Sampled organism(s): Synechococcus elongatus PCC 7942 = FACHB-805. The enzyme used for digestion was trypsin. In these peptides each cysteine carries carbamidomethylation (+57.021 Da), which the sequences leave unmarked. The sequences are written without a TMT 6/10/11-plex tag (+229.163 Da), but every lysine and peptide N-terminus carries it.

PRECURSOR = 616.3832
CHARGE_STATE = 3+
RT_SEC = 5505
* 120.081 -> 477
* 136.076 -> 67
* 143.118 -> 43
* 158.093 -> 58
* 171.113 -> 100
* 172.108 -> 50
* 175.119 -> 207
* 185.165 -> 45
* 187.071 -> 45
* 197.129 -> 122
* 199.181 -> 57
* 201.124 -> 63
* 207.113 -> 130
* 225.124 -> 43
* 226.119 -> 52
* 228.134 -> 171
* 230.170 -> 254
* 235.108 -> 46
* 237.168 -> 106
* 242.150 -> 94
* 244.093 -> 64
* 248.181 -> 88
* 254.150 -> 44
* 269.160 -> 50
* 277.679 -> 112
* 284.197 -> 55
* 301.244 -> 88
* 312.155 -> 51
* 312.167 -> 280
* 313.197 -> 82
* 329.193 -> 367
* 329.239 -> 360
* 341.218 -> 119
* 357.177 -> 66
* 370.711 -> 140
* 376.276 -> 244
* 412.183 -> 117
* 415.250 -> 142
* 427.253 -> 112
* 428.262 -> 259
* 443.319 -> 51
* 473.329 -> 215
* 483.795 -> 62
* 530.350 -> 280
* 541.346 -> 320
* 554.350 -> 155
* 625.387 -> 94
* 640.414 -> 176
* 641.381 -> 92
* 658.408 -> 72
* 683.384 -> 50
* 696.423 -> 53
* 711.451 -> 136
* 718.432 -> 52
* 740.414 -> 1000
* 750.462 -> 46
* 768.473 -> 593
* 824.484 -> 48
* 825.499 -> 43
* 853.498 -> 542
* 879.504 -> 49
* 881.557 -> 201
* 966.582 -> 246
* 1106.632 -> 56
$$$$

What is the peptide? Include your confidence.
1) VPQADLLIGAVLVPGR: firm, 99%

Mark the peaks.
143.12,int IG-CO
158.09,y1-NH3
171.11,int IG
175.12,y1
187.07,int AD
197.13,int VP
226.12,int PQ
228.13,int GAV
230.17,cleaved tag
242.15,int IGA
254.15,int VPG
284.20,int LIG
301.24,a1
312.17,y3-NH3
329.19,y3
329.24,b1
341.22,int IGAV
412.18,int PQAD
428.26,y4
541.35,y5
554.35,b3
625.39,b4
640.41,y6
711.45,y7
740.41,b5
768.47,y8
825.50,a6
853.50,b6
881.56,y9
966.58,b7

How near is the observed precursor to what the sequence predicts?
The theoretical m/z is 616.3820, which gives an error of +1.9 ppm.

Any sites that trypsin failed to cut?
None.